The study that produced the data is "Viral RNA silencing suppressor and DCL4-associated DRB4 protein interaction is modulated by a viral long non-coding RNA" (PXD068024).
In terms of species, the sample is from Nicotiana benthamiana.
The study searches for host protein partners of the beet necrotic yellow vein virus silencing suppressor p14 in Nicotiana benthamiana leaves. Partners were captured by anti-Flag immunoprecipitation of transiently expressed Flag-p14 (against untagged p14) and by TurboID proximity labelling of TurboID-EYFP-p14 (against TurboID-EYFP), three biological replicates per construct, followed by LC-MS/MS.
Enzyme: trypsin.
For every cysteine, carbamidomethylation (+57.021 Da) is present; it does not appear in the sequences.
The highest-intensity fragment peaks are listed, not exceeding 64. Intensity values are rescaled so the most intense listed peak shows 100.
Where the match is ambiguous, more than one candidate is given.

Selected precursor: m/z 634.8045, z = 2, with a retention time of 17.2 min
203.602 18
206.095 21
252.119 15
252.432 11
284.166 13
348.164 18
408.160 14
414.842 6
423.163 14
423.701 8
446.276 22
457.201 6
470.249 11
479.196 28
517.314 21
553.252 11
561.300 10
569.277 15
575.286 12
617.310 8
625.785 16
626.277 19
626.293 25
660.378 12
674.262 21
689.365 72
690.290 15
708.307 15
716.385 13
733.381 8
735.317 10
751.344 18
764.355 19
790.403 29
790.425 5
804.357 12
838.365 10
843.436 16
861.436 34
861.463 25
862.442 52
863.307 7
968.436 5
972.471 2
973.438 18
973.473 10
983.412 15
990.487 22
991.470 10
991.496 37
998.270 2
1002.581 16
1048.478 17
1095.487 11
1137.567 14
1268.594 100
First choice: MFEATQDGLTR (high)
Modifications: none
Molecular formula: C53H85N15O19S
Theoretical neutral mass: 1267.5867 Da
Error: +6.1 ppm
Cleavages seen: 7 of 10
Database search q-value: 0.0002
Measured neutral mass: 1267.594 Da
Peak labels: 446.28 is y4, 561.30 is y5, 689.37 is y6, 790.40 is y7, 861.44 is y8, 990.49 is y9, 1137.57 is y10, 569.28 is y10 2+, 408.16 is b3, 479.20 is b4, 708.31 is b6, 843.44 is y8-H2O, 972.47 is y9-H2O, 973.47 is y9-NH3, 690.29 is b6-H2O, 863.31 is b8-NH3, 625.79 is parent-H2O 2+, 626.29 is parent-NH3 2+, 1268.59 is parent